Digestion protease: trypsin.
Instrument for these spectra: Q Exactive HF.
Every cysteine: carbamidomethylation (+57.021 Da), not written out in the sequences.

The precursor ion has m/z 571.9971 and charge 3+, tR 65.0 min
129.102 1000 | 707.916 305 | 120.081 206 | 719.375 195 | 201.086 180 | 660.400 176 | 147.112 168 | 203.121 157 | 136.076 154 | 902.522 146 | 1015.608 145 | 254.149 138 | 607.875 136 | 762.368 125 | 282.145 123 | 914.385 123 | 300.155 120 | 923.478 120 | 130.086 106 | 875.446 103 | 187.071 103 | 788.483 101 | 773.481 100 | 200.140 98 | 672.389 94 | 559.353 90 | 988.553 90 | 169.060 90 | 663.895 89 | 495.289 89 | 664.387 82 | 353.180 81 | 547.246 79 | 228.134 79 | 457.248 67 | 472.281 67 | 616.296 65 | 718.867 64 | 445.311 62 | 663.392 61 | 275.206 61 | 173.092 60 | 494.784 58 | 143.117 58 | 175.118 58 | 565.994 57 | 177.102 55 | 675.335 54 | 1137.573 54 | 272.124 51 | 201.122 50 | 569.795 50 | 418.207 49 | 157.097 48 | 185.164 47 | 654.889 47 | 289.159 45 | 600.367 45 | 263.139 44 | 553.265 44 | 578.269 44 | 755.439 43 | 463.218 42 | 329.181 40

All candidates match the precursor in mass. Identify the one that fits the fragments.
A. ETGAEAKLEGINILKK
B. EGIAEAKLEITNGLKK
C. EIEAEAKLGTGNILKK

Option B. b and y ions matched in the spectrum: 2 for A, 13 for B and 3 for C.

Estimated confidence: 99%
Explained peaks: 129.102 y1-H2O, 130.086 y1-NH3, 147.112 y1, 169.060 b2-H2O, 187.071 b2, 272.124 int. AEA, 275.206 y2, 282.145 b3-H2O, 300.155 b3, 329.181 int. EAK, 353.180 b4-H2O, 445.311 y4, 472.281 y13+++, 553.265 b6-H2O, 559.353 y5, 565.994 precursor-H2O+++, 569.795 b11-NH3++, 607.875 y11++, 660.400 y6, 663.392 y12-H2O++, 663.895 y12-H2O++ isotope, 672.389 y12++, 707.916 y13++, 773.481 y7, 902.522 y8, 923.478 b9-H2O, 1015.608 y9